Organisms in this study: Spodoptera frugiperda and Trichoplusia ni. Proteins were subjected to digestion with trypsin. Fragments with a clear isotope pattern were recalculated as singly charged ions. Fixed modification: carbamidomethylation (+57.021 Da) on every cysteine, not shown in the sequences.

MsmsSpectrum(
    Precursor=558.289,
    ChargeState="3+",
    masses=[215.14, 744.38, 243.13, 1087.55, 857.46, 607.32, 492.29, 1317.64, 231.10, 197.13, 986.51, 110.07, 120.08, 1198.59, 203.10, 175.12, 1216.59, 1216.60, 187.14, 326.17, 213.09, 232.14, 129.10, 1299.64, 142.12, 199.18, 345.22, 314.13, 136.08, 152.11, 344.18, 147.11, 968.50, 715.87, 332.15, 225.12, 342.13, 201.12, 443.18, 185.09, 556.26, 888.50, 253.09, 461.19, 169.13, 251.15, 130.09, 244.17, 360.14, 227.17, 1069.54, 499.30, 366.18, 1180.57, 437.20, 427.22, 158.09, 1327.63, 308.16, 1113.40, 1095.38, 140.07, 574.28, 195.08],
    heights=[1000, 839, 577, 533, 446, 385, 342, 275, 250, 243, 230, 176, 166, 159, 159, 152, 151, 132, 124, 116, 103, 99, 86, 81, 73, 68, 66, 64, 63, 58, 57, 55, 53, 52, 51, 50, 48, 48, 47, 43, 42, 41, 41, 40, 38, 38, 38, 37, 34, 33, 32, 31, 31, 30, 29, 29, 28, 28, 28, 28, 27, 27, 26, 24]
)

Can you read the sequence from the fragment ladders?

Given a precursor m/z of 558.289 and a charge of 3+, the neutral mass equals 1671.845 Da.

y ions: C-terminus first, starting mass water plus a proton (19.018):
y1 175.12: +156.10 = R
y2 232.14: +57.02 = G
y3 345.22: +113.08 = L/I
y4 492.29: +147.07 = F
y5 607.32: +115.03 = D
y6 744.38: +137.06 = H
y7 857.46: +113.08 = L/I
y8 986.51: +129.05 = E
y9 1087.55: +101.04 = T
y10 1216.59: +129.04 = E
y11 1317.64: +101.05 = T
Mass difference, last y ion to MH+: 355.21 = unidentified residues

These singly charged ions give only part of the sequence: {355.21}TETELHDFLGR. Any L could be I.

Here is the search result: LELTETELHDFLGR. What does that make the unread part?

355.21 = LEL (calculated 355.211)
The peptide's calculated mass is 1671.847 Da.

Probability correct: 99%
Matched peaks:
175.12	y1
232.14	y2
345.22	y3
492.29	y4
607.32	y5
744.38	y6
857.46	y7
986.51	y8
1087.55	y9
1216.59	y10
1317.64	y11
715.87	y12++
243.13	b2
158.09	y1-NH3
968.50	y8-H2O
1069.54	y9-H2O
1198.59	y10-H2O
1299.64	y11-H2O
225.12	b2-H2O
215.14	a2
203.10	internal TE-CO
213.09	internal TE-H2O
231.10	internal TE
251.15	internal LH
253.09	internal HD
314.13	internal TET-H2O
326.17	internal ELT-H2O
332.15	internal TET
342.13	internal ETE-H2O
344.18	internal ELT
360.14	internal ETE
366.18	internal LHD
461.19	internal TETE
110.07	imm H
120.08	imm F